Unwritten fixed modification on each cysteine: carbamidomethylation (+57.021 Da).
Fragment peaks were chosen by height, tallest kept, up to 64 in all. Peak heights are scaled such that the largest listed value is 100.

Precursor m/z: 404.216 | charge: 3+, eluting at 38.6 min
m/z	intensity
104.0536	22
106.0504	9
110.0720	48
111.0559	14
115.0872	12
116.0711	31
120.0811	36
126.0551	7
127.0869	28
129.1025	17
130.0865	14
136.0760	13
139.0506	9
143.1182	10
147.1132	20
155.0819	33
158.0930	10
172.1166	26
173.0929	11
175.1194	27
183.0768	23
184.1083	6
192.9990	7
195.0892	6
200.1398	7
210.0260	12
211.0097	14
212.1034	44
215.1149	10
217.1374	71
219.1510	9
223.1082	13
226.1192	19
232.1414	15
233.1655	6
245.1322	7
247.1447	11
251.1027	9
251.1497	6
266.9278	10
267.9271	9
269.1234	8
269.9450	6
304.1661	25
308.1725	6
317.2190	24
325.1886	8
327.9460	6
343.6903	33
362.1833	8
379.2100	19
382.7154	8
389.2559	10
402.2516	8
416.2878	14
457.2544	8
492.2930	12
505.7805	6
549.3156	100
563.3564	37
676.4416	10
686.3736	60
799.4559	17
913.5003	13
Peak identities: y1 at 175.1194, y2 at 232.1414, y3 at 379.2100, y4 at 492.2930, y5 at 549.3156, y6 at 686.3736, y6++ at 343.6903, y7 at 799.4559, y8 at 913.5003, y8++ at 457.2544, y9++ at 505.7805, y1-NH3 at 158.0930, y2-NH3 at 215.1149, y3-NH3 at 362.1833, b2-H2O at 183.0768, a1 at 116.0711, a2 at 173.0929, internal GP-CO at 127.0869, internal GP at 155.0819, internal PN-CO at 184.1083, internal HG at 195.0892, internal PN at 212.1034, internal LH at 251.1497, internal GPN at 269.1234, internal LHG at 308.1725, internal PNL at 325.1886, imm(H) at 110.0720, imm(F) at 120.0811
Suggested sequence: (ac)-TGPNLHGLFGR [0.99]
Mods: acetylation on the N-terminus; Share of listed intensity explained: 55%; Stretches of unproven order: T1-G2

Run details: The sample is from Homo sapiens. Conditions of this sample: material: ejaculated spermatozoa. Proteolytic enzyme: trypsin. Precursor fragmentation: HCD.